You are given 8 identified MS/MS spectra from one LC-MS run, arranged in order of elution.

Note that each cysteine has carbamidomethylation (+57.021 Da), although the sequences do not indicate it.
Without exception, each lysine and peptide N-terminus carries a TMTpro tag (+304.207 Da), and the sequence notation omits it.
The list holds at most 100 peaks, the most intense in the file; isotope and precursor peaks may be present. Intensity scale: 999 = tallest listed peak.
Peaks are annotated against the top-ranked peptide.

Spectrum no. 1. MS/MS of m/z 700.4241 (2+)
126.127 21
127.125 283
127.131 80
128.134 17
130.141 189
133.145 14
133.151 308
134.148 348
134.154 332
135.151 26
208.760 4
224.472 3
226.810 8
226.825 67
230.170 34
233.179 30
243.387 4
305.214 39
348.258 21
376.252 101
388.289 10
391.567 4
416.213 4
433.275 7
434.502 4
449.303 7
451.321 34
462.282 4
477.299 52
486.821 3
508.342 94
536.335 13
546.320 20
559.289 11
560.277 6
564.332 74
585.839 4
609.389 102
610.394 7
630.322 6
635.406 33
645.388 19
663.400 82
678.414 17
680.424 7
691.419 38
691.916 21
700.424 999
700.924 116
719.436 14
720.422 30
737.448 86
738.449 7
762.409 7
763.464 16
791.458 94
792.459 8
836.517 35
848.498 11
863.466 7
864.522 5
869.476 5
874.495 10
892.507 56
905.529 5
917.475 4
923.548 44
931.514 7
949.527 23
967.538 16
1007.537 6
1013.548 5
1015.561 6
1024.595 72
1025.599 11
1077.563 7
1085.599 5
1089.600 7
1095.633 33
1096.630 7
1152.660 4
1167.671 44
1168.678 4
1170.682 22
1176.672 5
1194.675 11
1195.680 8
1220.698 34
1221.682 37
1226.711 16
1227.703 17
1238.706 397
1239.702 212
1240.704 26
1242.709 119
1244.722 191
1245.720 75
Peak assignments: y1+ +K (451.321), y2+ +G (508.342), y3+ +T (609.389), y4+ +Q (737.448), y5+ +V (836.517), y6+ +S (923.548), y6++ (462.282), y7+ +T (1024.595), b1+ +A (376.252), b2+ +T (477.299), b3+ +S (564.332), b4+ +V (663.400), b5+ +Q (791.458), b6+ +T (892.507), b7+ +G (949.527), y4-H2O+ (719.436), y4-NH3+ (720.422), y6-H2O+ (905.529), b3-H2O+ (546.320), b4-H2O+ (645.388), b6-H2O+ (874.495), b7-H2O+ (931.514), a1+ (348.258), a2+ (449.303), a3+ (536.335), a4+ (635.406), a5+ (763.464), precursor-H2O++ (691.419), precursor++ (700.424), internal-TSVQ (416.213), intact tag (305.214), tag reporter (126.127), tag reporter (127.125), tag reporter (127.131), tag reporter (128.134), tag reporter (130.141), tag reporter (133.145), tag reporter (133.151), tag reporter (134.148), tag reporter (134.154), tag reporter (135.151), y3+ M+1 (610.394), precursor-H2O++ M+1 (691.916), precursor++ M+1 (700.924), y4+ M+1 (738.449), b5+ M+1 (792.459), y7+ M+1 (1025.599)
What it could be: {"ATSVQTGK": "very strong, 99%"}
Calculated monoisotopic mass: 1398.8328 Da | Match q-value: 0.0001

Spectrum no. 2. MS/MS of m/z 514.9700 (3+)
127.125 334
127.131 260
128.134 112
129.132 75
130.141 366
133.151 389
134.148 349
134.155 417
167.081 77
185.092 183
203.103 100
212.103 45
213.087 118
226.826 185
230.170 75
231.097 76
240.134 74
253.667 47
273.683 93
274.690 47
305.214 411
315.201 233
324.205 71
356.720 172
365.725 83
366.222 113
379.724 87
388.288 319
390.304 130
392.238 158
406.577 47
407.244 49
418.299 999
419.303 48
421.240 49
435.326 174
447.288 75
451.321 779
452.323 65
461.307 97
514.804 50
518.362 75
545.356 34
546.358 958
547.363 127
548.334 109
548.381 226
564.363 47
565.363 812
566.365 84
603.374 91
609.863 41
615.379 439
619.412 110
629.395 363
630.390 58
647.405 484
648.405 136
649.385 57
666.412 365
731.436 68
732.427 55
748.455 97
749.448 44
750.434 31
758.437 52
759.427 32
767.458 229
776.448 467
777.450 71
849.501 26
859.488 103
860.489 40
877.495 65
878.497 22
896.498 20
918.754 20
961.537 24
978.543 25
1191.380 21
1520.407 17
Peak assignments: y1+ +K (451.321), y2+ +N (565.363), y3+ +T (666.412), y4+ +T (767.458), y5+ +E (896.498), b1+ +L (418.299), b2+ +Q (546.358), b3+ +T (647.405), b4+ +E (776.448), b5+ +T (877.495), b6+ +T (978.543), y2-NH3+ (548.334), y3-NH3+ (649.385), y4-H2O+ (749.448), y4-NH3+ (750.434), b3-H2O+ (629.395), b4-H2O+ (758.437), b4-NH3+ (759.427), b5-H2O+ (859.488), a1+ (390.304), a2+ (518.362), a3+ (619.412), a4+ (748.455), a5+ (849.501), internal-TT-H2O (185.092), internal-TT (203.103), internal-TE-H2O (213.087), internal-TE (231.097), intact tag (305.214), tag reporter (127.125), tag reporter (127.131), tag reporter (128.134), tag reporter (129.132), tag reporter (130.141), tag reporter (133.151), tag reporter (134.148), tag reporter (134.155), b1+ M+1 (419.303), y1+ M+1 (452.323), b2+ M+1 (547.363), y2+ M+1 (566.365), b3+ M+1 (648.405), b4+ M+1 (777.450), b5-H2O+ M+1 (860.489), b5+ M+1 (878.497)
What it could be: {"LQTETTNK": "very strong, 99%"}
Calculated monoisotopic mass: 1541.8910 Da | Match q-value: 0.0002

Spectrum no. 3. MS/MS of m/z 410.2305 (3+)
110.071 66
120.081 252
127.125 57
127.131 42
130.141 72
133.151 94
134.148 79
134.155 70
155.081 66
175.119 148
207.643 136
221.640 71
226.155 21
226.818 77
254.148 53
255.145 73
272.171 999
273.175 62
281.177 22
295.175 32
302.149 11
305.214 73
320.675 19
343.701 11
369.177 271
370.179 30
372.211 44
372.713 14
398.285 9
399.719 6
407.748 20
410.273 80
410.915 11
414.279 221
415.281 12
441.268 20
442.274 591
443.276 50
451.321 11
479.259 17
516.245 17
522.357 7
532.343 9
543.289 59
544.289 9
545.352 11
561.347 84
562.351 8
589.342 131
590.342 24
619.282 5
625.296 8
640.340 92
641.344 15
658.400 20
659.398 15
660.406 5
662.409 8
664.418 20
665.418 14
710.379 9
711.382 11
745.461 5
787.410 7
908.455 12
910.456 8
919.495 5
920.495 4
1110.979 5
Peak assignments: y1+ +R (175.119), y2+ +P (272.171), y5+ +GVD (543.289), y6+ +P (640.340), y6++ (320.675), y7+ +F (787.410), b1+ +H (442.274), b1++ (221.640), b2+ +F (589.342), b2++ (295.175), b3++ +P (343.701), b4++ +G (372.211), b6++ +VD (479.259), y2-NH3+ (255.145), a1+ (414.279), a2+ (561.347), a3+ (658.400), internal-PG (155.081), internal-PGV (254.148), internal-FPG (302.149), internal-PGVD (369.177), immonium H (110.071), immonium F (120.081), intact tag (305.214), tag reporter (127.125), tag reporter (127.131), tag reporter (130.141), tag reporter (133.151), tag reporter (134.148), tag reporter (134.155), y2+ M+1 (273.175), internal-PGVD M+1 (370.179), b4++ M+1 (372.713), a1+ M+1 (415.281), b1+ M+1 (443.276), y5+ M+1 (544.289), a2+ M+1 (562.351), b2+ M+1 (590.342), y6+ M+1 (641.344), a3+ M+1 (659.398), a3+ M+2 (660.406)
What it could be: {"HFPGVDPR": "very strong, 99%"}
Calculated monoisotopic mass: 1227.6685 Da | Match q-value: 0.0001

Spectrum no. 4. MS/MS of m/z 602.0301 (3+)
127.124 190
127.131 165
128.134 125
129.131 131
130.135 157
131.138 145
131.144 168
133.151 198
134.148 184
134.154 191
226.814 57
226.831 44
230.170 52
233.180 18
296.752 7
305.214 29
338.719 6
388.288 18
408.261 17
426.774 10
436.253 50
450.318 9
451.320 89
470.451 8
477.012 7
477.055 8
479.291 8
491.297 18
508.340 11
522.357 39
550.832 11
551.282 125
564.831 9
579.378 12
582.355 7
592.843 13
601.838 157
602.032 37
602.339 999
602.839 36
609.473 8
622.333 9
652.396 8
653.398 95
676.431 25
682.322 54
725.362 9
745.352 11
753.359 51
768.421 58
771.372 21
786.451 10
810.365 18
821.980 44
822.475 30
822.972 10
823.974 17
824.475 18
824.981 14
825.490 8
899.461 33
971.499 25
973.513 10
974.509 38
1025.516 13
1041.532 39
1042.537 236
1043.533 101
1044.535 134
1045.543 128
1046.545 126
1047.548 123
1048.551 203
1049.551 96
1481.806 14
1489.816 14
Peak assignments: y1+ +K (451.320), y2+ +G (508.340), y3+ +A (579.378), y4+ +P (676.431), y4++ (338.719), b2++ +KD (426.774), b3++ +E (491.297), b4++ +F (564.831), precursor+++ (602.032), intact tag (305.214), tag reporter (127.124), tag reporter (127.131), tag reporter (128.134), tag reporter (129.131), tag reporter (130.135), tag reporter (131.138), tag reporter (131.144), tag reporter (133.151), tag reporter (134.148), tag reporter (134.154)
What it could be: {"KDEFPAGK": "strong, 90%"}
Calculated monoisotopic mass: 1803.0712 Da | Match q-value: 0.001

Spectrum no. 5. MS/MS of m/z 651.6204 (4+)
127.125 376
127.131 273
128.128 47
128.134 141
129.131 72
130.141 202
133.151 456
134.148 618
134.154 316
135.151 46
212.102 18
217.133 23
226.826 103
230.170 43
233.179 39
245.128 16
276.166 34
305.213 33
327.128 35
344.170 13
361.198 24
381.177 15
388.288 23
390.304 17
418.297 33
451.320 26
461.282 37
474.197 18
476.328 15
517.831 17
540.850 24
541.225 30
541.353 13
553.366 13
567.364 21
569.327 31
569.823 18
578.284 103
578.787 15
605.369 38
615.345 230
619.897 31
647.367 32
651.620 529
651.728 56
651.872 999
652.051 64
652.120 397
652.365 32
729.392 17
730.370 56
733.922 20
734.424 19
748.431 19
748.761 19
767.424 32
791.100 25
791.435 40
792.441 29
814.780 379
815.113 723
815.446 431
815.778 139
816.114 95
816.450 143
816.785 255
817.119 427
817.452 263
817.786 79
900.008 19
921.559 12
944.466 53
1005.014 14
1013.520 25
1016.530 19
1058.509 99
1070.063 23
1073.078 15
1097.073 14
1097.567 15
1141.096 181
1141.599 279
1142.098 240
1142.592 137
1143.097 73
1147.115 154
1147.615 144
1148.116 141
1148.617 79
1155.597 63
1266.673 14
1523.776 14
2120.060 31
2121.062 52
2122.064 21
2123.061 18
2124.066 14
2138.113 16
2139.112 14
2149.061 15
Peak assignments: y2+ +WR (361.198), y4+ +QK (921.559), y4++ (461.282), y6++ +SE (569.327), y7+ +E (1266.673), y9+ +EQ (1523.776), y12+++ +TKE (729.392), b1+ +L (418.297), b3++ +TK (476.328), b4++ +E (540.850), b5++ +E (605.369), b7++ +QE (733.922), b11+++ (748.431), y2-NH3+ (344.170), a1+ (390.304), precursor-NH3++++ (647.367), precursor++++ (651.620), intact tag (305.213), tag reporter (127.125), tag reporter (127.131), tag reporter (128.128), tag reporter (128.134), tag reporter (129.131), tag reporter (130.141), tag reporter (133.151), tag reporter (134.148), tag reporter (134.154), tag reporter (135.151), b4++ M+1 (541.353), y6++ M+1 (569.823), precursor++++ M+1 (651.872), precursor++++ M+2 (652.120), precursor++++ M+3 (652.365), b7++ M+1 (734.424), b11+++ M+1 (748.761)
What it could be: {"LTKEEQESEQKWR": "strong, 90%"}
Calculated monoisotopic mass: 2602.4537 Da | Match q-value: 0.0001

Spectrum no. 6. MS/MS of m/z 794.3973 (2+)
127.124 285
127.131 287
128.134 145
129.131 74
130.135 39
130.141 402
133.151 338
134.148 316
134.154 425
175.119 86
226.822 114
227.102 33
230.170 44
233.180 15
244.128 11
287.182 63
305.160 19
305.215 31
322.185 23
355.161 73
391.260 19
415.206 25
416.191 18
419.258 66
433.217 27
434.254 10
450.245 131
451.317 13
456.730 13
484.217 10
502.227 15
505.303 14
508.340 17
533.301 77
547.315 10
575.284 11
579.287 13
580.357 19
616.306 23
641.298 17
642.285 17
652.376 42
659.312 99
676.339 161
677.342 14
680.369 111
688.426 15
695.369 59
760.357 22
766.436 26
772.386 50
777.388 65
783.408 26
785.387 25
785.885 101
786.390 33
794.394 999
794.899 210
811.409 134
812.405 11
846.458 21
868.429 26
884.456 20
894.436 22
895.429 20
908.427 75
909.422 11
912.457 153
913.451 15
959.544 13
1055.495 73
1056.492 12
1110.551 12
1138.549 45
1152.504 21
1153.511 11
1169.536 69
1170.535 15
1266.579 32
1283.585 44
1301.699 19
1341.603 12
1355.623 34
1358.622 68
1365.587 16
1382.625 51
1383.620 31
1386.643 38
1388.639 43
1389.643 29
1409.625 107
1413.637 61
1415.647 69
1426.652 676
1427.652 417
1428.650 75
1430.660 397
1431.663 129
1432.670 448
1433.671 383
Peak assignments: y1+ +R (175.119), y2+ +F (322.185), y3+ +Q (450.245), y4+ +E (579.287), y5+ +P (676.339), y6+ +T (777.388), y7+ +M (908.427), y8+ +F (1055.495), y9+ +N (1169.536), b1+ +N (419.258), b2+ +N (533.301), b3+ +F (680.369), b4+ +M (811.409), b5+ +T (912.457), b7+ +PE (1138.549), y2-NH3+ (305.160), y3-NH3+ (433.217), y5-NH3+ (659.312), y6-NH3+ (760.357), y9-NH3+ (1152.504), b5-H2O+ (894.436), b5-NH3+ (895.429), a1+ (391.260), a2+ (505.303), a3+ (652.376), a4+ (783.408), a5+ (884.456), a7+ (1110.551), precursor-H2O++ (785.387), precursor-NH3++ (785.885), precursor++ (794.394), internal-PEQ (355.161), internal-PEQF (502.227), intact tag (305.215), tag reporter (127.124), tag reporter (127.131), tag reporter (128.134), tag reporter (129.131), tag reporter (130.135), tag reporter (130.141), tag reporter (133.151), tag reporter (134.148), tag reporter (134.154), y5+ M+1 (677.342), precursor-NH3++ M+1 (786.390), precursor++ M+1 (794.899), b4+ M+1 (812.405), y8+ M+1 (1056.492), y9-NH3+ M+1 (1153.511), y9+ M+1 (1170.535)
What it could be: {"NNFMTPEQFR": "very strong, 99%"}
Calculated monoisotopic mass: 1586.7836 Da | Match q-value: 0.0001

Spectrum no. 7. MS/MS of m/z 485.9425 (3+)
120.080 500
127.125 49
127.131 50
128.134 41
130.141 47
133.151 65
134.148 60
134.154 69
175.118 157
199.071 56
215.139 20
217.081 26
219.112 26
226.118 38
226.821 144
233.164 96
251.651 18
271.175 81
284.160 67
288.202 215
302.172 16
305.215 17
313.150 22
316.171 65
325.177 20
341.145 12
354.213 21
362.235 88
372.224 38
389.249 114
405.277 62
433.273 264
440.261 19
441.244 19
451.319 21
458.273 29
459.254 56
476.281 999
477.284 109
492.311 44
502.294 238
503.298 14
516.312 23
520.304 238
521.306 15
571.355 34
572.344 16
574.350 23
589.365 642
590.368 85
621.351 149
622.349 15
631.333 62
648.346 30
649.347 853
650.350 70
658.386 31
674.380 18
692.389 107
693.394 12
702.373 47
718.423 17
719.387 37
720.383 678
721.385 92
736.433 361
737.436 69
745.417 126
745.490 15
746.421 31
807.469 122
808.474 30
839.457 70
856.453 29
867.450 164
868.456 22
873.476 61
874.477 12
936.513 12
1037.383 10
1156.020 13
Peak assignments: y1+ +R (175.118), y2+ +L (288.202), y3+ +T (389.249), y4+ +S (476.281), y5+ +I (589.365), y6+ +F (736.433), y7+ +A (807.469), y8+ +E (936.513), b1+ +G (362.235), b2+ +A (433.273), b3+ +S (520.304), b4+ +E (649.347), b5+ +A (720.383), b6+ +F (867.450), y2-NH3+ (271.175), y3-NH3+ (372.224), y4-H2O+ (458.273), y4-NH3+ (459.254), y5-H2O+ (571.355), y5-NH3+ (572.344), y6-H2O+ (718.423), b3-H2O+ (502.294), b4-H2O+ (631.333), b5-H2O+ (702.373), a2+ (405.277), a3+ (492.311), a4+ (621.351), a5+ (692.389), a6+ (839.457), internal-SE-H2O (199.071), internal-TL (215.139), internal-SE (217.081), internal-AF (219.112), internal-IST-H2O (284.160), internal-IST (302.172), immonium F (120.080), intact tag (305.215), tag reporter (127.125), tag reporter (127.131), tag reporter (128.134), tag reporter (130.141), tag reporter (133.151), tag reporter (134.148), tag reporter (134.154), y4+ M+1 (477.284), b3-H2O+ M+1 (503.298), b3+ M+1 (521.306), y5+ M+1 (590.368), a4+ M+1 (622.349), b4+ M+1 (650.350), a5+ M+1 (693.394), b5+ M+1 (721.385), y6+ M+1 (737.436), y7+ M+1 (808.474), b6+ M+1 (868.456)
What it could be: {"GASEAFISTLR": "very strong, 99%"}
Calculated monoisotopic mass: 1454.8054 Da | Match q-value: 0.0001

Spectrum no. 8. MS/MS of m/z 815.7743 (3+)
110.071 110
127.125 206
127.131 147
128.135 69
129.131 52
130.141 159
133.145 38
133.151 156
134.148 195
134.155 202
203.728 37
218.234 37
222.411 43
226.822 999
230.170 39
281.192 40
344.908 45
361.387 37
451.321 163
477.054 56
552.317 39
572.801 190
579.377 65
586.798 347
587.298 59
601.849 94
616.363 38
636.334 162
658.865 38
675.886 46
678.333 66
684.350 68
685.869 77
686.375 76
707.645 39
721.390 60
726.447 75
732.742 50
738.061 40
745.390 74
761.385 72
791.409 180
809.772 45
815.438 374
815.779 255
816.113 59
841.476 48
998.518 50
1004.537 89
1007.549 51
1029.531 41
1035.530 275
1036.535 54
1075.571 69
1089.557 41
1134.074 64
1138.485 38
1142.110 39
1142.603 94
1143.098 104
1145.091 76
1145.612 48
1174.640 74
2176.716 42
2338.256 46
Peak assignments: y1+ +K (451.321), y3+ +GA (579.377), y4+ +F (726.447), y5+ +D (841.476), y6+ +Y (1004.537), y7+ +A (1075.571), y8+ +V (1174.640), b3+ +EDE (678.333), b4+ +L (791.409), b6+ +PF (1035.530), b7++ +H (586.798), b8++ +V (636.334), b9++ +V (685.869), b10++ +A (721.390), precursor-H2O+++ (809.772), immonium H (110.071), tag reporter (127.125), tag reporter (127.131), tag reporter (128.135), tag reporter (129.131), tag reporter (130.141), tag reporter (133.145), tag reporter (133.151), tag reporter (134.148), tag reporter (134.155), b7++ M+1 (587.298), b9++ M+1 (686.375), b6+ M+1 (1036.535)
What it could be: {"EDELPFHVVAYDFGAK": "strong, 90%"}
Calculated monoisotopic mass: 2444.2873 Da | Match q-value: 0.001

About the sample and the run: Protease used: trypsin. Instrument of acquisition: Orbitrap Fusion Lumos.